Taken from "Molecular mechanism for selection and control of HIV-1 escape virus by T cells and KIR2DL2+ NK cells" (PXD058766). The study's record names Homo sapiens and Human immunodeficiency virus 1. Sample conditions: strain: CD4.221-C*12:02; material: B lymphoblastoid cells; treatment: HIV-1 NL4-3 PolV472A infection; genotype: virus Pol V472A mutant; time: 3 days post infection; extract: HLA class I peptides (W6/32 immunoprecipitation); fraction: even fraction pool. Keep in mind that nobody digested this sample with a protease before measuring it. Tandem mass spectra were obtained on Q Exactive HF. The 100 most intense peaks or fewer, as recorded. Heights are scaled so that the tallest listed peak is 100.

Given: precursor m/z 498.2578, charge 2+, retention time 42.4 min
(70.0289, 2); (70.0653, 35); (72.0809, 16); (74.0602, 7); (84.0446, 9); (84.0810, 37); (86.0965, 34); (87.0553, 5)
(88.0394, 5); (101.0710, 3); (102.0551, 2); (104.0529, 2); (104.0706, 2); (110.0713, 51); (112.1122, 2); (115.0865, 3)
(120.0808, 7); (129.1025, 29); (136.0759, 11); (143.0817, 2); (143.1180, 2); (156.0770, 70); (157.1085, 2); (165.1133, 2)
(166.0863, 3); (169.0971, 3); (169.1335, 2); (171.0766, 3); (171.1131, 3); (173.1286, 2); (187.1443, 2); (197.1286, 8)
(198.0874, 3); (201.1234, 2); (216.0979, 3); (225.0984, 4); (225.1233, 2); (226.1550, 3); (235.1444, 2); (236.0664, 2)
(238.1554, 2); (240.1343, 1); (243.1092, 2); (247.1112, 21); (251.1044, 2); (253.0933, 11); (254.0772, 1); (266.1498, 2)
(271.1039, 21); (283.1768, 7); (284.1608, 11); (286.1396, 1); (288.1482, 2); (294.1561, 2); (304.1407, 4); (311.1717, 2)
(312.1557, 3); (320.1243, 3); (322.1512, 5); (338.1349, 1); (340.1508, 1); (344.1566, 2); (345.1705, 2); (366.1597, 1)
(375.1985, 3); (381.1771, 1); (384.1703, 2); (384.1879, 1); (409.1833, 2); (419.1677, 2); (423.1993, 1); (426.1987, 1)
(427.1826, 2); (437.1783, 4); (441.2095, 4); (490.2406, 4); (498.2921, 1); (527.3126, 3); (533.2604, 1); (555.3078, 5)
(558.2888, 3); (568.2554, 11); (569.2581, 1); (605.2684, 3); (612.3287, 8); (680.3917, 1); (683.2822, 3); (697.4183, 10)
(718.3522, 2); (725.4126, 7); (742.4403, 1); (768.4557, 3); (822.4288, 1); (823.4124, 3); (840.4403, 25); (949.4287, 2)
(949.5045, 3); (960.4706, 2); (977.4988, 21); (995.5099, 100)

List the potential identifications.
RMGPLGLDH
Match probability: 0.99

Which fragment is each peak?
70.0653 (immonium P) | 86.0965 (immonium L/I) | 88.0394 (immonium D) | 104.0529 (immonium M) | 110.0713 (immonium H) | 156.0770 (y1) | 253.0933 (y2-H2O) | 271.1039 (y2) | 286.1396 (internal GLD) | 288.1482 (b2) | 345.1705 (b3) | 384.1879 (y3) | 423.1993 (y4-H2O) | 441.2095 (y4) | 527.3126 (a5) | 555.3078 (b5) | 612.3287 (b6) | 697.4183 (a7) | 725.4126 (b7) | 822.4288 (b8-H2O) | 823.4124 (b8-NH3) | 840.4403 (b8) | 995.5099 (parent)